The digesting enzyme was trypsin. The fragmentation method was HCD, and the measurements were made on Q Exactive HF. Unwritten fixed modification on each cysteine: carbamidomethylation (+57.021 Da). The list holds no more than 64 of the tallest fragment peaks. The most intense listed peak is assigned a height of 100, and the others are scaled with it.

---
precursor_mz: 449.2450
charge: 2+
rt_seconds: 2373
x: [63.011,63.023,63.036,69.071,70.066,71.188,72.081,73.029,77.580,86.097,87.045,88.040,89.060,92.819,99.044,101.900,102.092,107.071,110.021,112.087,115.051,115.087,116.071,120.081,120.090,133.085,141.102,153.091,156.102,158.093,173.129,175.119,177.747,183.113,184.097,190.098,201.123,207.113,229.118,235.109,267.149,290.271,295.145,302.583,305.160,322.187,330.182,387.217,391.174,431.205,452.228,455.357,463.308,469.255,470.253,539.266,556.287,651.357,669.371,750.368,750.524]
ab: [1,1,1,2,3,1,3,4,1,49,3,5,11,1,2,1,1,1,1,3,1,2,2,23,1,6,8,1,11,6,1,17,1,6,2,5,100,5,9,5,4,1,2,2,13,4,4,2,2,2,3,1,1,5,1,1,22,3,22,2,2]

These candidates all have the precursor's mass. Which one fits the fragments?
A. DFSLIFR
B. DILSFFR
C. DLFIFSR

The peptide is DILSFFR (B).

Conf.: highly likely
Annotation: 86.097 [Imm-L/I]; 88.040 [a1]; 112.087 [Imm-R-17]; 120.081 [Imm-F]; 158.093 [y1-17]; 175.119 [y1]; 201.123 [a2]; 207.113 [SF-28 internal]; 229.118 [b2]; 235.109 [SF internal]; 267.149 [FF-28 internal]; 295.145 [FF internal]; 305.160 [y2-17]; 322.187 [y2]; 452.228 [y3-17]; 469.255 [y3]; 539.266 [y4-17]; 556.287 [y4]; 651.357 [y5-18]; 669.371 [y5]